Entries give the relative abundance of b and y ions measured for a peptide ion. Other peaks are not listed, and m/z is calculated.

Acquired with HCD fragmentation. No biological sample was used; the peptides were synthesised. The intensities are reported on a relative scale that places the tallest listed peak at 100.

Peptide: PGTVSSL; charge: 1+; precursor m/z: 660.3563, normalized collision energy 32
132.10 2.00 <y1>
155.08 23.00 <b2>
219.13 10.00 <y2>
256.13 100.00 <b3>
306.17 12.00 <y3>
355.20 49.00 <b4>
405.23 5.00 <y4>
442.23 22.00 <b5>
506.28 3.00 <y5>
529.26 10.00 <b6>

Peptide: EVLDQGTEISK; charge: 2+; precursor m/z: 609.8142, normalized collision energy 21
147.11 12.00 <y1>
229.12 81.98 <b2>
234.14 45.00 <y2>
342.20 15.00 <b3>
347.23 15.00 <y3>
381.70 7.00 <y7++>
439.22 42.99 <y8++>
457.23 11.00 <b4>
476.27 12.00 <y4>
495.76 98.00 <y9++>
545.29 8.00 <y10++>
577.32 12.00 <y5>
585.29 9.00 <b5>
634.34 100.00 <y6>
642.31 2.00 <b6>
743.36 2.00 <b7>
762.40 46.00 <y7>
872.40 3.00 <b8>
877.43 93.99 <y8>
985.48 7.00 <b9>
990.51 95.02 <y9>
1072.52 2.00 <b10>

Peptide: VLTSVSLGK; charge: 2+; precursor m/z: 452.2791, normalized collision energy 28
147.11 1.00 <y1>
204.13 3.00 <y2>
213.16 28.00 <b2>
314.21 3.00 <b3>
317.22 3.00 <y3>
346.20 2.00 <y7++>
401.24 1.00 <b4>
404.25 7.00 <y4>
503.32 4.00 <y5>
590.35 16.00 <y6>
691.40 100.00 <y7>
804.48 14.00 <y8>

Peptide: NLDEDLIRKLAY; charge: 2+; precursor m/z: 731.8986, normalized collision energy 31
182.08 33.33 <y1>
228.13 100.00 <b2>
253.12 25.93 <y2>
343.16 29.64 <b3>
366.20 3.70 <y3>
438.79 7.41 <y7++>
472.20 9.26 <b4>
485.25 1.85 <b8++>
494.30 14.82 <y4>
496.30 9.26 <y8++>
549.30 11.11 <b9++>
560.82 27.78 <y9++>
587.23 14.82 <b5>
605.84 64.79 <b10++>
618.34 46.29 <y10++>
641.36 48.14 <b11++>
650.40 48.14 <y5>
674.88 29.64 <y11++>
700.31 9.26 <b6>
763.48 27.78 <y6>
813.40 3.70 <b7>
876.57 31.47 <y7>
969.50 11.11 <b8>
991.59 33.33 <y8>
1097.59 20.37 <b9>
1120.64 38.89 <y9>
1210.68 5.55 <b10>
1235.66 96.29 <y10>

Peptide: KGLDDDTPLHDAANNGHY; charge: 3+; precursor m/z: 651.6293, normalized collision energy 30
182.08 65.93 <y1>
186.12 9.09 <b2>
299.21 11.37 <b3>
319.14 52.28 <y2>
373.17 11.37 <b7++>
376.16 18.19 <y3>
414.23 6.82 <b4>
490.20 11.37 <y4>
499.71 70.49 <y9++>
529.26 11.37 <b5>
546.77 36.37 <b10++>
604.28 86.37 <b11++>
604.78 59.12 <y11++>
639.80 38.65 <b12++>
644.29 45.47 <b6>
655.30 56.81 <y12++>
732.34 34.09 <b14++>
745.34 54.56 <b7>
746.32 63.63 <y7>
770.33 13.64 <y14++>
789.36 15.91 <b15++>
817.87 90.93 <b16++>
827.84 20.45 <y15++>
861.35 95.49 <y8>
886.40 9.09 <b17++>
912.89 50.00 <y17++>
955.47 100.00 <b9>
998.41 34.09 <y9>
1208.54 13.64 <y11>

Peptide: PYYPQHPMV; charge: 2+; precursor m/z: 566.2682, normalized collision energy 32
249.13 10.00 <y2>
261.12 100.00 <b2>
346.18 32.01 <y3>
354.68 5.00 <y6++>
393.68 13.00 <b6++>
424.19 21.00 <b3>
436.21 2.00 <y7++>
442.21 4.00 <b7++>
483.24 23.00 <y4>
507.73 2.00 <b8++>
521.24 2.00 <b4>
611.30 3.00 <y5>
649.30 8.00 <b5>
708.35 66.02 <y6>
786.36 18.01 <b6>
871.41 52.98 <y7>
1034.48 14.00 <y8>

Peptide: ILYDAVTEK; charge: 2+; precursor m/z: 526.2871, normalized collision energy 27
227.18 28.00 <b2>
377.20 6.00 <y3>
413.20 3.00 <y7++>
469.75 2.00 <y8++>
476.27 2.00 <y4>
547.31 8.00 <y5>
662.34 15.00 <y6>
825.40 100.00 <y7>
938.48 21.00 <y8>

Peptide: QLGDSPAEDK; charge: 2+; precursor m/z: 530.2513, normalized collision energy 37
147.11 33.74 <y1>
242.15 8.75 <b2>
262.14 75.00 <y2>
280.14 16.25 <y5++>
299.17 1.25 <b3>
323.66 5.00 <y6++>
391.18 28.76 <y3>
462.22 28.76 <y4>
559.27 100.00 <y5>
646.30 62.50 <y6>
761.33 10.00 <y7>
818.35 61.23 <y8>
913.39 2.50 <b9>
931.44 6.25 <y9>